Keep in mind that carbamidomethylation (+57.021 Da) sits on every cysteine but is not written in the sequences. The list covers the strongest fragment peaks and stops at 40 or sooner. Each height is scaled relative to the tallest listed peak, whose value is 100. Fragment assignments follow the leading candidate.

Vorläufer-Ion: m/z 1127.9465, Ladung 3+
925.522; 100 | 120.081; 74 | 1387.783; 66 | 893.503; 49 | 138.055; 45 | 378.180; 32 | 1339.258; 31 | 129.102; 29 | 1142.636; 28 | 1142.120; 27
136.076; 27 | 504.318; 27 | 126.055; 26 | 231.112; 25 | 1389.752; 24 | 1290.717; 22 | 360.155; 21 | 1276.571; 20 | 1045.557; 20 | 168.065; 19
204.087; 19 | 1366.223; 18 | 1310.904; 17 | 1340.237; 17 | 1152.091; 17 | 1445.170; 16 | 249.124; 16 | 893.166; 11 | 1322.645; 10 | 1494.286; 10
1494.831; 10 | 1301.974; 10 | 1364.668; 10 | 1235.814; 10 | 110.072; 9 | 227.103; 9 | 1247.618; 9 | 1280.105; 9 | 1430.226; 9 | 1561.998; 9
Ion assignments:
mz,ion
504.318,y4
1142.120,y21 2+
1290.717,y24 2+ +PLS
1339.258,y25 2+ +P
1387.783,y26 2+ +P
249.124,b2 +FT
129.102,y1-H2O
1494.831,y13-H2O
231.112,b2-H2O
378.180,b3-H2O
360.155,internal FPD
110.072,imm(H)
120.081,imm(F)
136.076,imm(Y)
What it could be:
#1 FTFPDPPPLSPPVLGLHGVTFGYQGQKPLFK | about even, 60%
#2 something else | about even, 40%

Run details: The analysed material came from Homo sapiens. Sample details: extract: diGly (K-epsilon-GG) ubiquitin remnant enrichment; method: triplex SILAC (light/medium/heavy), basic reversed-phase fractionation, Q Exactive; silac mix: light DMSO, medium lenalidomide 1 uM, heavy lenalidomide 10 uM; fraction: 4. The proteins had been digested by trypsin. MS/MS fragmentation: HCD.